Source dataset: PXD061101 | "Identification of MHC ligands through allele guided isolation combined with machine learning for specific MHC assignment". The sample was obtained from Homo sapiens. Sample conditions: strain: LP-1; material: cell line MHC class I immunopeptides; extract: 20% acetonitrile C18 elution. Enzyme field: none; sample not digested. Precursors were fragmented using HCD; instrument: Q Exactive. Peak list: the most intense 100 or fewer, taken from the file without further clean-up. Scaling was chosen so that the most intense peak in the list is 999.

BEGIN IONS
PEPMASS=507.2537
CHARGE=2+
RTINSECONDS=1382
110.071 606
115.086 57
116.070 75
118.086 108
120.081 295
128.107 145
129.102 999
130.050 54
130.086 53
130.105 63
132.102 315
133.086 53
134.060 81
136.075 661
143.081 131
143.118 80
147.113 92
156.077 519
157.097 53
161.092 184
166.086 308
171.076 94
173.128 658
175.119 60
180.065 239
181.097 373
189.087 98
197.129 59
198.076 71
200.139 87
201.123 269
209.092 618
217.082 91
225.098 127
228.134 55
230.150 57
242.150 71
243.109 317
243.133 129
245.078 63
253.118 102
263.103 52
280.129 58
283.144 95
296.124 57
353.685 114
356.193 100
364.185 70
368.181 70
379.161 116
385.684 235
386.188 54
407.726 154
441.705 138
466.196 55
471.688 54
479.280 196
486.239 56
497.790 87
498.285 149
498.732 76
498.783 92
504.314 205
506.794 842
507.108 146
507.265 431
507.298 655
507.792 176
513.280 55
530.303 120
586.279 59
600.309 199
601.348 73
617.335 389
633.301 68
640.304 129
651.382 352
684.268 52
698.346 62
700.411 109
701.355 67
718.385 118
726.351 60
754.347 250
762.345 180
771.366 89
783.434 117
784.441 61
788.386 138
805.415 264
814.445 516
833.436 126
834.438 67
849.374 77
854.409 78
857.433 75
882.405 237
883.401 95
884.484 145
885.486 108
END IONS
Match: (pyro)-QPSTSRNQL (very high)
Modifications: cyclisation to pyroglutamate on the N-terminus
Formula: C41H68N14O16
Monoisotopic mass: 1012.4938 Da
Protein match: Mediator of DNA damage checkpoint protein 1 (MDC1, Q14676)
Protein positions: 1579-1587
Marked peaks: [(132.102, "y1"), (181.097, "a2"), (209.092, "b2"), (242.150, "y2-H2O"), (243.133, "y2-NH3"), (296.124, "b3"), (356.193, "y3-H2O"), (379.161, "b4-H2O"), (441.705, "b8^2+"), (466.196, "b5-H2O"), (486.239, "internal-SRNQ"), (513.280, "y4-NH3"), (530.303, "y4"), (600.309, "y5-NH3"), (617.335, "y5"), (640.304, "b6"), (701.355, "y6-NH3"), (718.385, "y6"), (726.351, "a7"), (754.347, "b7"), (788.386, "y7-NH3"), (805.415, "y7"), (854.409, "a8"), (882.405, "b8"), (883.401, "b8 13C")]